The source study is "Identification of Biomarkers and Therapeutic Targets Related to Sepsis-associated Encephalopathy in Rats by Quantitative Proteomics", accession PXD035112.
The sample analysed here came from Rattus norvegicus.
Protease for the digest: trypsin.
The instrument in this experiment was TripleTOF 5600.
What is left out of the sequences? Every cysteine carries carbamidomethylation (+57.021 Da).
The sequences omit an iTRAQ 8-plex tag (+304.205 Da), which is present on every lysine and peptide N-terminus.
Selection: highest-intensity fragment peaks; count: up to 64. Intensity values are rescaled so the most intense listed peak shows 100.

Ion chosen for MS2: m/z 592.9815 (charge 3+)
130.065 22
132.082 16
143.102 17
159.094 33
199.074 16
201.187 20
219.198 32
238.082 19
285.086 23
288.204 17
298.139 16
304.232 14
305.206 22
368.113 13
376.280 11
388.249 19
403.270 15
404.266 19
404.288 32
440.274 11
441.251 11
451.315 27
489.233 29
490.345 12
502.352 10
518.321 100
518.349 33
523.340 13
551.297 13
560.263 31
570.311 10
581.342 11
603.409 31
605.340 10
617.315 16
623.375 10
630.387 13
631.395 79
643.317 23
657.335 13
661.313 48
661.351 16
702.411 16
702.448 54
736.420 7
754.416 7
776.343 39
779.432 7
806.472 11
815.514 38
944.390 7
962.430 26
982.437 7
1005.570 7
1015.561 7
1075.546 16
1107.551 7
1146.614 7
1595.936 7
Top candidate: VNLAIWDTAGQER
Assignment confidence: firm, 99%
Calculated monoisotopic mass: 1775.9473 Da; Mass error: -13.8 ppm; Bonds covered: 6 of 12; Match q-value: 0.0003; From protein: Ras-related protein Rab-21 (Rab21, Q6AXT5); Measured neutral mass: 1775.923 Da; Residues the ladder does not order: L3-A4, D7-A9, G10-R13
Annotated peaks: y4 at 489.233 | y7 at 776.343 | y8 at 962.430 | b1 at 404.288 | b2 at 518.321 | b4 at 702.448 | b5 at 815.514 | y6-H2O at 643.317 | a1 at 376.280 | a3 at 603.409 | imm W at 159.094